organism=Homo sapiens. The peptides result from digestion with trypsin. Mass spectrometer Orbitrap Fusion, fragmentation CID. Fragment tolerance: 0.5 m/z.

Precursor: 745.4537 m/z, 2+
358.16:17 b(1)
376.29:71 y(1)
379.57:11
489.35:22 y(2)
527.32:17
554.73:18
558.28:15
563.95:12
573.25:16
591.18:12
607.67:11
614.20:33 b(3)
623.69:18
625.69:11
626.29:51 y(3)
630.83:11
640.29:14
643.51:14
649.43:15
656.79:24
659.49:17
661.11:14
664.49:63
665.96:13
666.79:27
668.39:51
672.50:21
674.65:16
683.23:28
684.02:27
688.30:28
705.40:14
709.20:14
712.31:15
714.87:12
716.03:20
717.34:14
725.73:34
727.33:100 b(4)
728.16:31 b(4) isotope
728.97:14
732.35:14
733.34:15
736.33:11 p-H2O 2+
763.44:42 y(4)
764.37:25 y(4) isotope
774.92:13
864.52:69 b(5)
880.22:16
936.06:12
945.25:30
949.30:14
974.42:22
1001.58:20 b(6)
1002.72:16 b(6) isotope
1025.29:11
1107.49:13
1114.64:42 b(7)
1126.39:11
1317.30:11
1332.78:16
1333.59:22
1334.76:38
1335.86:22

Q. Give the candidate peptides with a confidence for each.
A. (tmt)-QQQIHHIK(tmt)
Match confidence: confident
Other candidates: none close

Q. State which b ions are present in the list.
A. b1, b3, b4, b5, b6 and b7.

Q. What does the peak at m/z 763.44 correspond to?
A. The peak at m/z 763.44 is assigned to y(4), which represents the last 4 residues (HHIK), charge 1+.

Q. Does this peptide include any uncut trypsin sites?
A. Missed cleavages: none.

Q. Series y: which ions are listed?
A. y1, y2, y3 and y4.